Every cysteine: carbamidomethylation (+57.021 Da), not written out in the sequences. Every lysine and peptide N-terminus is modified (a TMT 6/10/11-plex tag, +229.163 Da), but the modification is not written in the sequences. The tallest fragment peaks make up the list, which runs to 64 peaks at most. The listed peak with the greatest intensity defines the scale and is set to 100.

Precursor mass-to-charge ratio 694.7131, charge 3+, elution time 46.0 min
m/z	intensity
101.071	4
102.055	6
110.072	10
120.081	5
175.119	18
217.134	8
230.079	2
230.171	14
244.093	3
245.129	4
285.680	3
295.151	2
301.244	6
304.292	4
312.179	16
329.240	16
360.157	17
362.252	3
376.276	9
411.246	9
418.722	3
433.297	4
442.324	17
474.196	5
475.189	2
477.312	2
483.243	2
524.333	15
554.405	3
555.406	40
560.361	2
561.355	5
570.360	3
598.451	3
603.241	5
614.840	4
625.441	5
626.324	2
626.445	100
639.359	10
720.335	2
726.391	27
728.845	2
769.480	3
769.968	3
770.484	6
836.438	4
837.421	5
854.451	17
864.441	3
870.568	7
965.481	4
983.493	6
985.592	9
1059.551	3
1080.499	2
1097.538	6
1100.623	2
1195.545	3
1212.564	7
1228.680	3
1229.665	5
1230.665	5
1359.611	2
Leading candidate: VILAPFDNEQSDLVHR
Probability: 0.99
Formula: C90[13C]4H149N24[15N]O28 | Monoisotopic mass: 2081.1108 Da | Precursor error: +3.2 ppm | Bond coverage: 14 of 15 | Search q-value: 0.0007 | Peptide ends: one end was not made by the enzyme | Residues the ladder does not order: P5-F6
What each peak is: y1 175.119, y2 312.179, y3 411.246, y4 524.333, y5 639.359, y6 726.391, y7 854.451, y8 983.493, y9 1097.538, y10 1212.564, y12++ 728.845, b1 329.240, b2 442.324, b3 555.406, b4 626.445, b6 870.568, b7 985.592, b9 1228.680, y2-NH3 295.151, y7-H2O 836.438, y7-NH3 837.421, y7-H2O++ 418.722, y8-H2O 965.481, y8-H2O++ 483.243, y9-NH3 1080.499, y10-NH3 1195.545, y12-NH3++ 720.335, a1 301.244, a4 598.451, internal-PF-CO 217.134, internal-DN 230.079, internal-NE 244.093, internal-PF 245.129, internal-PFD 360.157, internal-PFDN 474.196, internal-PFDNE 603.241, Q immonium 101.071, E immonium 102.055, H immonium 110.072, F immonium 120.081, tag ion 230.171

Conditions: Sample from Rattus norvegicus. Conditions of this sample: material: adenohypophysis; multiplexed conditions: negative control and GnRH (gonadorelin) treated. The peptides result from digestion with trypsin. Fragment spectra were generated by HCD and measured on Q Exactive HF.